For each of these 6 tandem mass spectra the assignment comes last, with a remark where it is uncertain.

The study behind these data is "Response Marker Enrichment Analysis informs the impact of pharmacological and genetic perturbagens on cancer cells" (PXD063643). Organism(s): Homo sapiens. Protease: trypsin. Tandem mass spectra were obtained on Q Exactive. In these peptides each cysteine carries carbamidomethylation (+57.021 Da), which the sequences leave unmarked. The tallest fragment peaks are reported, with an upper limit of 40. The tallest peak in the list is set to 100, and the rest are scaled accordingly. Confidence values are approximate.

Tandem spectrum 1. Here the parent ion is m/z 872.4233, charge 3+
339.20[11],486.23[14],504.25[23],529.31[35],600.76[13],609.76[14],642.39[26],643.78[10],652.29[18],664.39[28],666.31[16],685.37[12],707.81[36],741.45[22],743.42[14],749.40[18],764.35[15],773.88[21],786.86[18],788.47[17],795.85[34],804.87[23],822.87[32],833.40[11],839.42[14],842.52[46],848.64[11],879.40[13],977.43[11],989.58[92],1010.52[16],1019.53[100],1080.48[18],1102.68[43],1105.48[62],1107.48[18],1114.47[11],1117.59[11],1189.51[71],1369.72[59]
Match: KIEEAM[+15.9949]DGSET[+79.9663]PQLFTVLPEKR isolated at M+1 [0.85]
Calculated monoisotopic mass: 2613.2397 Da
Source protein: Splicing factor 3B subunit 2 (SF3B2, Q13435)
Protein's organism: Homo sapiens
Measured neutral mass: 2614.248 Da (M+1 peak)
Matched peaks: 989.58 -> y8; 1189.51 -> b11-H3PO4; 842.52 -> y7; 1102.68 -> y9; 707.81 -> b13-H3PO4^2; 529.31 -> y4; 664.39 -> y11^2; 642.39 -> y5; 764.35 -> b14-H3PO4^2; 839.42 -> precursor-H3PO4^3; 977.43 -> b9; 339.20 -> internal PQL; 643.78 -> b12-H3PO4^2

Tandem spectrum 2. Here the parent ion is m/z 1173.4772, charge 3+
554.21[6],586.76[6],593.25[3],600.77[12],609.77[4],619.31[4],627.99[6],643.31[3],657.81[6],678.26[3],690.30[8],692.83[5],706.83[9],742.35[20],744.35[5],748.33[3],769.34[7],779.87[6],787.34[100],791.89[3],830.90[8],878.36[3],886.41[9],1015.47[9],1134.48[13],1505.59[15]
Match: AVSDWIDEQEKGSSEQAES[+79.9663]DNMDVPPEDDSK isolated at M+1 [0.20]; alternatively AVSDWIDEQEKGSS[+79.9663]EQAESDNMDVPPEDDSK isolated at M+1 [0.10]; alternatively AVSDWIDEQEKGS[+79.9663]SEQAESDNMDVPPEDDSK isolated at M+1 [0.10]; alternatively AVS[+79.9663]DWIDEQEKGSSEQAESDNMDVPPEDDSK isolated at M+1 [0.10]
Measured neutral mass: 3517.410 Da (M+1 peak)
Matched peaks for the first candidate: 787.34 -> y7; 886.41 -> y8; 690.30 -> y6; 769.34 -> b7-H2O; 593.25 -> y5

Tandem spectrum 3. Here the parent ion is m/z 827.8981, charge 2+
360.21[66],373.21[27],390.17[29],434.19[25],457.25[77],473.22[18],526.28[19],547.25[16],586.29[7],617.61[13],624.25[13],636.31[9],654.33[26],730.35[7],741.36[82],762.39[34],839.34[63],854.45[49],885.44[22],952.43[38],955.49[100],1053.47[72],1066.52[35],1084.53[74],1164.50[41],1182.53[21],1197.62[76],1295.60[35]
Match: LVM[+15.9949]LETLSQS[+79.9663]PQGR [0.99]
Calculated monoisotopic mass: 1653.7797 Da
Source protein: Poly(rC)-binding protein 1 (PCBP1, Q15365)
Protein's organism: Homo sapiens
Measured neutral mass: 1653.782 Da
Peptide ends: one end was not made by the enzyme
Matched peaks: 955.49 -> y9-H3PO4; 741.36 -> y7-H3PO4; 457.25 -> y4; 1197.62 -> b11-H3PO4; 1084.53 -> y10-H3PO4; 1053.47 -> y9; 839.34 -> y7; 854.45 -> y8-H3PO4; 1164.50 -> y10-H2O; 952.43 -> y8; 1295.60 -> b11; 654.33 -> y6-H3PO4; 526.28 -> y5-H3PO4; 624.25 -> y5

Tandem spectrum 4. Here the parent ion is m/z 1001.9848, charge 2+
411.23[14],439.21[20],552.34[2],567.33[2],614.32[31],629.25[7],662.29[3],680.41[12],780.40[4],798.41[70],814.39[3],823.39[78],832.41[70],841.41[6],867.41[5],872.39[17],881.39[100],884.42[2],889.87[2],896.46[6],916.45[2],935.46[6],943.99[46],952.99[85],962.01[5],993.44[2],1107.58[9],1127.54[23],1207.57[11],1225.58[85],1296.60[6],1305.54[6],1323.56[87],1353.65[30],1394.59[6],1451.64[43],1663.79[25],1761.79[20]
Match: LKPGGVGAPSSSS[+79.9663]PSPSPSAR [0.75]; alternatively LKPGGVGAPSSS[+79.9663]SPSPSPSAR [0.05]; alternatively LKPGGVGAPSS[+79.9663]SSPSPSPSAR [0.05]
Source protein: Symplekin (SYMPK, Q92797)
Protein's organism: Homo sapiens
Measured neutral mass: 2001.955 Da
Matched peaks for the first candidate: 881.39 -> y19^2; 1323.56 -> y13; 1225.58 -> y13-H3PO4; 952.99 -> precursor-H3PO4^2; 832.41 -> y19-H3PO4^2; 798.41 -> y8; 1451.64 -> y15; 614.32 -> y6; 1353.65 -> y15-H3PO4; 1663.79 -> y19-H3PO4; 1761.79 -> y19; 872.39 -> y19-H2O^2; 680.41 -> b8; 1107.58 -> b13-H3PO4; 1394.59 -> y14; 1305.54 -> y13-H2O; 896.46 -> y20-H3PO4^2; 1296.60 -> y14-H3PO4; 780.40 -> y8-H2O; 662.29 -> y13^2; 552.34 -> b6

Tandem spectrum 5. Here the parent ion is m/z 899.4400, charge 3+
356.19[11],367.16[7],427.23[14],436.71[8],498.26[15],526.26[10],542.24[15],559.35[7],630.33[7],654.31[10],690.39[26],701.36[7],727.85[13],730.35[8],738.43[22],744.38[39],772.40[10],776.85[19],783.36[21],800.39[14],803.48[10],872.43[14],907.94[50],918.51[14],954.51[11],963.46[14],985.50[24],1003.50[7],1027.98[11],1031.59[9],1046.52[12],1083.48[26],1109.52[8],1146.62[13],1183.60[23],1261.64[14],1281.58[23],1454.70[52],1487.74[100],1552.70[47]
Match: AAAAAAAATM[+15.9949]ALAAPSSPTPES[+79.9663]PTMLTK isolated at M+1 [0.90]
Calculated monoisotopic mass: 2694.2646 Da
Source protein: Inner centromere protein (INCENP, Q9NQS7)
Protein's organism: Homo sapiens
Measured neutral mass: 2695.298 Da (M+1 peak)
Matched peaks: 1454.70 -> y14-H3PO4; 1552.70 -> y14; 1083.48 -> y9; 690.39 -> y6; 985.50 -> y9-H3PO4; 1281.58 -> y11; 1183.60 -> y11-H3PO4; 776.85 -> y14^2; 542.24 -> y9^2; 498.26 -> b7; 427.23 -> b6; 727.85 -> y14-H3PO4^2; 356.19 -> b5

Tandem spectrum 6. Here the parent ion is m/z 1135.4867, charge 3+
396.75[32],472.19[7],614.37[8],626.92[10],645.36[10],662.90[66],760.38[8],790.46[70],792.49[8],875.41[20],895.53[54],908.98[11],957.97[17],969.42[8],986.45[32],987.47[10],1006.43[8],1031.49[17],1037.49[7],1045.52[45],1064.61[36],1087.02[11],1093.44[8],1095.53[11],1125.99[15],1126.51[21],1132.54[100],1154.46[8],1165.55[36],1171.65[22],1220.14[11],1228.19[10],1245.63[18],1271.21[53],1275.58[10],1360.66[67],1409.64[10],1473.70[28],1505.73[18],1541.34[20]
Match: ECISSQS[+79.9663]SDPKDASGDGELDLSGIDDLEIDR isolated at M+1 [0.30]; alternatively ECIS[+79.9663]SQSSDPKDASGDGELDLSGIDDLEIDR isolated at M+1 [0.20]; alternatively ECISSQSS[+79.9663]DPKDASGDGELDLSGIDDLEIDR isolated at M+1 [0.20]; alternatively ECISS[+79.9663]QSSDPKDASGDGELDLSGIDDLEIDR isolated at M+1 [0.20]
Source protein: Transcription factor IIIB 90 kDa subunit (BRF1, Q92994)
Protein's organism: Homo sapiens
Measured neutral mass: 3403.438 Da (M+1 peak)
Matched peaks for the first candidate: 1132.54 -> y10; 1360.66 -> y12; 1045.52 -> y9; 1165.55 -> y22^2; 986.45 -> y19-H2O^2; 875.41 -> y7; 1245.63 -> y11; 645.36 -> y5; 760.38 -> y6; 472.19 -> b4-H2O